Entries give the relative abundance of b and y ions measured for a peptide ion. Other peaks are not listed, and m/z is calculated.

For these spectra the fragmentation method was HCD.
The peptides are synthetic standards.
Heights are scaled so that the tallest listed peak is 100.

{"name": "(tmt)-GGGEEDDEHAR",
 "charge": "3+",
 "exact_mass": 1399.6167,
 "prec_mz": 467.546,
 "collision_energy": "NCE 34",
 "msms": [[175.119, 20, "y1"], [192.111, 33, "y3^2+"], [246.156, 35, "y2"], [256.632, 14, "y4^2+"], [314.146, 28, "y5^2+"], [344.213, 11, "b2"], [371.659, 18, "y6^2+"], [383.215, 45, "y3"], [401.235, 56, "b3"], [436.181, 6, "y7^2+"], [512.258, 32, "y4"], [530.277, 100, "b4"], [578.241, 6, "b9^2+"], [613.760, 3, "b10^2+"], [627.284, 29, "y5"], [659.320, 27, "b5"], [742.311, 34, "y6"], [774.347, 19, "b6"], [871.354, 15, "y7"], [889.374, 23, "b7"], [1018.416, 7, "b8"]]}

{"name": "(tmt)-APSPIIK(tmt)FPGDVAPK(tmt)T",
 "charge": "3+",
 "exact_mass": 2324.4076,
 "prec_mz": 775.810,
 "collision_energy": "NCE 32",
 "msms": [[301.207, 100, "b1"], [485.292, 10, "b3"], [574.376, 57, "y3"], [583.389, 52, "b7^2+"], [645.413, 19, "y4"], [656.923, 86, "b8^2+"], [695.429, 10, "b5"], [733.960, 5, "b10^2+"], [744.482, 33, "y5"], [759.458, 14, "y10^2+"], [791.474, 62, "b11^2+"], [808.513, 5, "b6"], [816.000, 10, "y11^2+"], [841.008, 10, "b12^2+"], [876.527, 19, "b13^2+"], [921.069, 14, "y13^2+"], [1013.111, 52, "y15^2+"], [1013.583, 76, "y8"], [1160.651, 10, "y9"]]}

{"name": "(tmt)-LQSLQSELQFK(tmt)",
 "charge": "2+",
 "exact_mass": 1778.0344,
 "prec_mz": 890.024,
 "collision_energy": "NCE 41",
 "msms": [[343.254, 100, "b1"], [376.276, 72, "y1"], [471.313, 94, "b2"], [523.344, 67, "y2"], [558.345, 85, "b3"], [651.403, 34, "y3"], [671.429, 45, "b4"], [764.487, 27, "y4"], [799.488, 46, "b5"], [886.520, 24, "b6"], [893.529, 9, "y5"], [980.561, 19, "y6"], [1015.562, 39, "b7"], [1108.620, 7, "y7"], [1128.646, 14, "b8"], [1221.704, 4, "y8"], [1256.705, 9, "b9"], [1308.736, 5, "y9"], [1403.773, 2, "b10"], [1436.795, 2, "y10"]]}

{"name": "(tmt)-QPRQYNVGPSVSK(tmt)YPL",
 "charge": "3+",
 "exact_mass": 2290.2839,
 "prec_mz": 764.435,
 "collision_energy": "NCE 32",
 "msms": [[229.155, 100, "y2"], [306.195, 16, "b3^2+"], [358.229, 66, "b1"], [370.224, 6, "b4^2+"], [392.218, 22, "y3"], [451.756, 10, "b5^2+"], [508.777, 60, "b6^2+"], [558.312, 40, "b7^2+"], [560.334, 14, "y8^2+"], [586.822, 72, "b8^2+"], [588.845, 6, "y9^2+"], [611.383, 4, "b3"], [635.349, 10, "b9^2+"], [638.379, 4, "y10^2+"], [678.865, 46, "b10^2+"], [728.399, 30, "b11^2+"], [749.476, 28, "y4"], [771.915, 26, "b12^2+"], [836.508, 54, "y5"], [902.505, 4, "b5"], [935.576, 16, "y6"], [950.544, 18, "b13^2+"], [967.539, 40, "y15^2+"], [1016.547, 16, "b6"], [1022.608, 14, "y7"], [1032.076, 22, "b14^2+"], [1115.616, 12, "b7"], [1119.661, 22, "y8"], [1172.637, 18, "b8"], [1176.683, 26, "y9"], [1275.751, 4, "y10"]]}

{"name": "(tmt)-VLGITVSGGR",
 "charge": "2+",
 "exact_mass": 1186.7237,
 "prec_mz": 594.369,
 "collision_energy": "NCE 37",
 "msms": [[175.119, 31, "y1"], [232.140, 2, "y2"], [289.162, 7, "y3"], [329.239, 79, "b1"], [376.194, 9, "y4"], [442.323, 27, "b2"], [475.262, 8, "y5"], [499.344, 34, "b3"], [576.310, 18, "y6"], [612.428, 38, "b4"], [689.394, 8, "y7"], [713.476, 49, "b5"], [746.416, 55, "y8"], [812.544, 15, "b6"], [859.500, 100, "y9"], [899.576, 11, "b7"], [956.598, 5, "b8"], [1013.619, 15, "b9"]]}